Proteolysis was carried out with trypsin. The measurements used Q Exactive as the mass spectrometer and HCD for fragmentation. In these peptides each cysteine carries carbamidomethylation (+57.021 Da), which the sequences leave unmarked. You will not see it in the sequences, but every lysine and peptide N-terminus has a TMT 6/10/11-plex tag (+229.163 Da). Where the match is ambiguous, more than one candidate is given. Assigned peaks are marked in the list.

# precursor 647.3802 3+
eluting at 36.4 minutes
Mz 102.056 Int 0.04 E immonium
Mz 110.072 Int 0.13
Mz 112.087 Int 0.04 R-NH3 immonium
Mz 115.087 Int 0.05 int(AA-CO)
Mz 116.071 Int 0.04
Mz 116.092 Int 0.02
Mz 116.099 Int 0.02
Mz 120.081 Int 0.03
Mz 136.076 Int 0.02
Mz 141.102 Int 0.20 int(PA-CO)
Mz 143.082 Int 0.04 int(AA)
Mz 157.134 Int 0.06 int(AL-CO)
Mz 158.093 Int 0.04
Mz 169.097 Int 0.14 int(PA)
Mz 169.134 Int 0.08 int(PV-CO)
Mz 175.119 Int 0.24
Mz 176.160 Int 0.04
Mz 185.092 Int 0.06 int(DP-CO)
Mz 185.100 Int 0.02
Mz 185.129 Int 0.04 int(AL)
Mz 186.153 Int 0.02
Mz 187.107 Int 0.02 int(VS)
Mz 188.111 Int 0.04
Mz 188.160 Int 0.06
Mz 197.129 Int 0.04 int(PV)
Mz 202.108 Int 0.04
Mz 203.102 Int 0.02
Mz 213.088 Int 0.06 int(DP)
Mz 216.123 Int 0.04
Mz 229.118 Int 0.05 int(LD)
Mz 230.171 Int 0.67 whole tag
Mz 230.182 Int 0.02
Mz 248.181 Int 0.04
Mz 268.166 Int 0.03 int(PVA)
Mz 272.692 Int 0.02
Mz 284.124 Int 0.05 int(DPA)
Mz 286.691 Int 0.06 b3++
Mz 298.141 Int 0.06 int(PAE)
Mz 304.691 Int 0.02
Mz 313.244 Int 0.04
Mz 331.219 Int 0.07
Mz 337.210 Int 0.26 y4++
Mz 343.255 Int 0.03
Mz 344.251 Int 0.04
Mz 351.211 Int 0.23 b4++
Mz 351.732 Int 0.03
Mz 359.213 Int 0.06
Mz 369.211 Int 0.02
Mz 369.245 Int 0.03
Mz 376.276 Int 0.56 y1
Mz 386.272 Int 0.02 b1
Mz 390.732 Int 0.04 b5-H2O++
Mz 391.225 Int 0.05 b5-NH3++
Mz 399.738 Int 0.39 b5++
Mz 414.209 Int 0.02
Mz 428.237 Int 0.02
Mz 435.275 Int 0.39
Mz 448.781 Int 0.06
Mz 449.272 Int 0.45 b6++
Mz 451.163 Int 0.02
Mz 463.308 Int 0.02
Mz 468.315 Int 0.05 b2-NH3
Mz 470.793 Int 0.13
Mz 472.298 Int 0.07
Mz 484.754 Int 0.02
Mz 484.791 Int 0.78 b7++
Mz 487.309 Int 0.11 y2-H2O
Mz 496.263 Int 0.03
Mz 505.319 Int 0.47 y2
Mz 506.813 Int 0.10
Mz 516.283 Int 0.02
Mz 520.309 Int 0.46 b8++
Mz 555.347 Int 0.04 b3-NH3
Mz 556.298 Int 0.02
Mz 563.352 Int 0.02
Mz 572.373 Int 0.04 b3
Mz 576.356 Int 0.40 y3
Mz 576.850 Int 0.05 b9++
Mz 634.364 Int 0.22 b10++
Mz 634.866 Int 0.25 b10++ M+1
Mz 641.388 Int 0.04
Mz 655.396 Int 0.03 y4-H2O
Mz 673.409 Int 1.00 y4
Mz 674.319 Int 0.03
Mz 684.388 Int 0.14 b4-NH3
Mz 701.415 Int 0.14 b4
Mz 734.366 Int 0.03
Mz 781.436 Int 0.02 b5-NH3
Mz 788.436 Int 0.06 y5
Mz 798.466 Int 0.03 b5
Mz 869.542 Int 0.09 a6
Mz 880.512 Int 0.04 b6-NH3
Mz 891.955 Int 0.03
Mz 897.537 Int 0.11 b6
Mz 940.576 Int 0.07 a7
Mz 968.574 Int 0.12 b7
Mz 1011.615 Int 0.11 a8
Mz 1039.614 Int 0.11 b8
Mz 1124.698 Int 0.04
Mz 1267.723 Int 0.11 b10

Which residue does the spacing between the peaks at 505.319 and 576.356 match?
A difference of 71.037 is observed; it matches alanine (A), residue mass 71.037.

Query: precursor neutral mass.
The calculation (m/z − 1.00728) × 3 returns 1939.119 Da.

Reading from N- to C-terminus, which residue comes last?
It is lysine (K).

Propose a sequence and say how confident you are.
RVSEPVAALDPAEK
Confidence: 99%

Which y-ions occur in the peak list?
y1, y2, y3, y4 and y5.